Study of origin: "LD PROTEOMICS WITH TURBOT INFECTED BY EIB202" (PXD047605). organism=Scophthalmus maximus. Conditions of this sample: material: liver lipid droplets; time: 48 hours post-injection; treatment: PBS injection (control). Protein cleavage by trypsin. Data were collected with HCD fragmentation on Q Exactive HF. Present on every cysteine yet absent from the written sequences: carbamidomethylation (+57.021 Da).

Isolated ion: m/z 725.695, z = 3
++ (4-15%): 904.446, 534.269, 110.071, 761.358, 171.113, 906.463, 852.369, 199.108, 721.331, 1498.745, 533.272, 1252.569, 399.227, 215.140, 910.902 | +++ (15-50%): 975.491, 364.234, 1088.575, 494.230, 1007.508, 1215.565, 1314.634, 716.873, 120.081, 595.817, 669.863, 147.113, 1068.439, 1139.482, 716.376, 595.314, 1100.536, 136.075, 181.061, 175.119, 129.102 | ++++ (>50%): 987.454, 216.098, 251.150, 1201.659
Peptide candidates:
* SQNTFVAIVDLPEGEHQYK	0.90
Mods: none | Calculated mass: 2174.0644 Da | Cleavages seen: 8 of 18 | Protein: Protein kinase, AMP-activated, beta 1 non-catalytic subunit, a (prkab1a, A0A8D3AZE9) | Location: 107-125 | Protein's organism: Scophthalmus maximus
Ions assigned: 147.113 y1+, 761.358 y6+, 987.454 y8+, 494.230 y8++, 1100.536 y9+, 1215.565 y10+, 1314.634 y11+, 1498.745 y13+, 216.098 b2+, 129.102 y1-H2O+, 399.227 int(AIVD), 110.071 imm H, 120.081 imm F, 136.075 imm Y
Further peaks fit a co-eluting peptide: LHLIAQELPFDR [z=2] - 175.119 y1+, 251.150 b2+, 364.234 b3+, 534.269 y4+, 975.491 y8+, 1088.575 y9+, 1201.659 y10+